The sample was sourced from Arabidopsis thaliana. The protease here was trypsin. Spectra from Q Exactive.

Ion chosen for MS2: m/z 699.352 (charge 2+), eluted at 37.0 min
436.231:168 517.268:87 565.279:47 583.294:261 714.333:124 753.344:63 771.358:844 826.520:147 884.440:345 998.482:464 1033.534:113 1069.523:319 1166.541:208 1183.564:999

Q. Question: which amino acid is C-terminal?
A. K = lysine.

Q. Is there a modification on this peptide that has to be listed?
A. No.

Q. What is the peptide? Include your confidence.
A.
- TINANIGMFGTMK (99%)

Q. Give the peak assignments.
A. 565.279 -> y5-H2O+, 583.294 -> y5+, 714.333 -> y6+, 753.344 -> y7-H2O+, 771.358 -> y7+, 884.440 -> y8+, 998.482 -> y9+, 1069.523 -> y10+, 1166.541 -> y11-NH3+, 1183.564 -> y11+

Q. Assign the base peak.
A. At m/z 1183.564 the ion is y11+, which denotes the last 11 residues (NANIGMFGTMK), charge 1+.